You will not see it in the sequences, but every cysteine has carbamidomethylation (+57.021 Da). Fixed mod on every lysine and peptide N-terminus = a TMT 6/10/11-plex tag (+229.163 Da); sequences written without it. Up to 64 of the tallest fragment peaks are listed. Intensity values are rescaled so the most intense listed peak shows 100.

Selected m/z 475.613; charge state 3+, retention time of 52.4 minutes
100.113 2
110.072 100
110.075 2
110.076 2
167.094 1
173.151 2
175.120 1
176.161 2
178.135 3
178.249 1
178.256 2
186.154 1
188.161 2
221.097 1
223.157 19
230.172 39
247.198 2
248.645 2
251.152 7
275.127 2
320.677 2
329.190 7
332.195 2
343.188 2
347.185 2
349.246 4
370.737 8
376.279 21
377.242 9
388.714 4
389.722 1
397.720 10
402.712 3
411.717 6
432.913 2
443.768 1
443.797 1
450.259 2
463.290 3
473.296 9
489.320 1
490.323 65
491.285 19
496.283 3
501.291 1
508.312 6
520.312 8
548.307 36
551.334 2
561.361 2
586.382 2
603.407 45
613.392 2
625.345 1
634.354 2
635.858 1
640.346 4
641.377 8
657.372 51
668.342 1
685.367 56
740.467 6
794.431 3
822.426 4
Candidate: FNGHHINK
How sure: firm, 99%
Modified residues: only the fixed ones; Formula: C59[13C]8H103N17[15N]2O15; Calculated mass: 1423.8090 Da; Bond coverage: 7 of 7; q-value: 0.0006; Source protein: Oligopeptide/dipeptide ABC transporter, ATPase subunit (Dhaf_3018, B8FZY0); Position in protein: 72-79; Organism: Desulfitobacterium hafniense; Neutral mass: 1423.817 Da; Peptide ends: one end was not made by the enzyme; Order not fixed by the main ion series: none
Ion assignments: 376.279 -> y1, 490.323 -> y2, 603.407 -> y3, 740.467 -> y4, 370.737 -> y4²⁺, 377.242 -> b1, 491.285 -> b2, 548.307 -> b3, 685.367 -> b4, 343.188 -> b4²⁺, 822.426 -> b5, 411.717 -> b5²⁺, 473.296 -> y2-NH3, 586.382 -> y3-NH3, 668.342 -> b4-NH3, 402.712 -> b5-H2O²⁺, 349.246 -> a1, 463.290 -> a2, 520.312 -> a3, 657.372 -> a4, 794.431 -> a5, 223.157 -> HI-CO internal, 251.152 -> HI internal, 275.127 -> HH internal, 110.072 -> H immonium, 230.172 -> cleaved tag

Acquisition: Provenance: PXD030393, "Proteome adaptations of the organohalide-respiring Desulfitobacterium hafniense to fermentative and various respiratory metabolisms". Taxon: Desulfitobacterium hafniense DCB-2. Conditions of this sample: strain: DCB-2; material: cells; extract: OFF-Gel peptide fraction; fraction: 12. The protein sample was treated with trypsin for digestion. Data were collected with HCD fragmentation on Orbitrap Fusion Lumos.